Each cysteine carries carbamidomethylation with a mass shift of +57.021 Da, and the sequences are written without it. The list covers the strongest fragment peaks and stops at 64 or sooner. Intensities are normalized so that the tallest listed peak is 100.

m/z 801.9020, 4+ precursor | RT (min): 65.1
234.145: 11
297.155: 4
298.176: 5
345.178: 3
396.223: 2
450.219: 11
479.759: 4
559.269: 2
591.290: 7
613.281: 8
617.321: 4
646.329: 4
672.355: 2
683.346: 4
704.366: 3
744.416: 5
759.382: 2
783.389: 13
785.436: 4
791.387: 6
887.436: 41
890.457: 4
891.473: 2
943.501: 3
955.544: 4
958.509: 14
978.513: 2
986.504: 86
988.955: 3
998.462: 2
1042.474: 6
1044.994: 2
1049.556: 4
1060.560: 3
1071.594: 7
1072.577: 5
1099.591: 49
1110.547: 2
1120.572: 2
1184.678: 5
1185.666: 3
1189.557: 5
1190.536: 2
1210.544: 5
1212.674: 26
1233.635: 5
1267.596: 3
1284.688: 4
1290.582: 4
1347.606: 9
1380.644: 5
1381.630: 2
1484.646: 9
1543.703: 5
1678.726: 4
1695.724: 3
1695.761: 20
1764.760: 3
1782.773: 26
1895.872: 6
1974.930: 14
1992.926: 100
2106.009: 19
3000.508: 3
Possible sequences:
1. GFETRPAQVILPLSPNHGTFGSDGLYSESK 99%
Mods: none
Precursor mass error: -3.1 ppm
Intensity explained: 76%
Cleavages seen: 16 of 29
Organism: Sordaria macrospora
Annotated peaks:
y(2)	234.15
y(4)	450.22
y(5)	613.28
y(7)	783.39
y(10)	1042.47
y(12)	1290.58
y(13)	1347.61
y(16)	1695.76
y(18)	1895.87
y(19)	1992.93
y(20)	2106.01
y(28)	3000.51
b(5)	591.29
b(7)	759.38
b(8)	887.44
b(9)	986.50
b(10)	1099.59
b(11)	1212.67
y(3)-H2O	345.18
y(16)-NH3	1678.73
y(19)-H2O	1974.93
y(20)-NH3(2+)	1044.99
a(9)	958.51
a(10)	1071.59
a(11)	1184.68
internal-PAQ	297.16
internal-PLS	298.18
internal-PAQV	396.22
internal-PLSPNH	646.33
Likely interfering peptide: RVFINNFSAAGGNTGILLEDAPK, 3+, precursor 802.09. Ions: y(5) 559.27, y(6) 672.36, b(6) 744.42, y(7) 785.44, y(9) 955.54, b(8) 978.51, b(9) 1049.56, y(13) 1284.69

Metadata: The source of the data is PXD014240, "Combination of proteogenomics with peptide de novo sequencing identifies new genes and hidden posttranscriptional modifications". The sample was obtained from Sordaria macrospora. Digestion of the proteins employed trypsin.